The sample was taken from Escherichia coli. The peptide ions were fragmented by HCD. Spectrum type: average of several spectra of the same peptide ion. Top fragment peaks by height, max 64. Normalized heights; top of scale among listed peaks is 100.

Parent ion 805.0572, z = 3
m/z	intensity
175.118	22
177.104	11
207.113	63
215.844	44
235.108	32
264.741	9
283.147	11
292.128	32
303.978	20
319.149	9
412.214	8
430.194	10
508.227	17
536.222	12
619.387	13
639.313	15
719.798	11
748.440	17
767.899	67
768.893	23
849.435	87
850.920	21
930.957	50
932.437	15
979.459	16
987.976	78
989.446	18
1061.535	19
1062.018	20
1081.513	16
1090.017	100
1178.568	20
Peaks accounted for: 175.118 [y_1 +R], 619.387 [y_5], 748.440 [y_6 +E], 639.313 [y_11^2], 767.899 [y_14^2 +GTV], 849.435 [y_15^2 +Y], 930.957 [y_16^2 +Y], 987.976 [y_17^2 +N], 1061.535 [y_18^2 +F], 1090.017 [y_19^2 +G], 235.108 [b_2 +AY], 292.128 [b_3 +G], 979.459 [y_17-NH3^2], 1081.513 [y_19-NH3^2], 536.222 [b_5-NH3], 207.113 [a_2]
Matches:
- AYGFNYYGTVGSNRDEFVVVR - 99%
Elemental formula: C110H157N29O33
Calculated monoisotopic mass: 2412.1499 Da
Backbone bonds with an ion: 10 of 20
Source protein: Respiratory nitrate reductase 1 alpha chain (narG, P09152)